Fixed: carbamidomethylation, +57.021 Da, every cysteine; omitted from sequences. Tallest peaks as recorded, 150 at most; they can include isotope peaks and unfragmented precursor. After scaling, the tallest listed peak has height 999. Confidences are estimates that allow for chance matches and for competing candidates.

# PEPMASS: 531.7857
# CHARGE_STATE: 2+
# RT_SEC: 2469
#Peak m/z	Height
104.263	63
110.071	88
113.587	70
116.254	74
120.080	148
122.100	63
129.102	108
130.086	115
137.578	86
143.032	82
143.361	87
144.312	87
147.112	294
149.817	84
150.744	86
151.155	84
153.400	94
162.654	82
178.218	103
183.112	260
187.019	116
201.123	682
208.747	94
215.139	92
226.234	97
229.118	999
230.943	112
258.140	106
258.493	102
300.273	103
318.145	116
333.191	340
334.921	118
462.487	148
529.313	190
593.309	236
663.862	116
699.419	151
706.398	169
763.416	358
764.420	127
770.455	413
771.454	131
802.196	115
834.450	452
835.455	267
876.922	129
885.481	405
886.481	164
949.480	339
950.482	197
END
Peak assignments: 147.112 y(1) +K; 333.191 y(2) +W; 593.309 y(4) +M[Oxidation]L; 706.398 y(5) +I; 763.416 y(6) +G; 834.450 y(7) +A; 949.480 y(8) +D; 229.118 b(2) +LD; 129.102 y(1)-H2O; 130.086 y(1)-NH3; 529.313 y(4)-CH4SO; 699.419 y(6)-CH4SO; 770.455 y(7)-CH4SO; 885.481 y(8)-CH4SO; 201.123 a(2); 318.145 internal GIM[Oxidation]; 764.420 y(6) 13C; 771.454 y(7)-CH4SO 13C; 835.455 y(7) 13C; 886.481 y(8)-CH4SO 13C; 950.482 y(8) 13C
Candidate: LDAGIM[Oxidation]LWK
Est. probability: 99%
Bond coverage: 7 of 8
Protein's organism: Flavobacterium johnsoniae

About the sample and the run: Sample: Flavobacterium johnsoniae UW101. Recorded for this sample: strain: UW101; extract: SDS-PAGE gel bands, trypsin digest. Digestion of the proteins employed trypsin. Mass spectrometer: Orbitrap Fusion Lumos.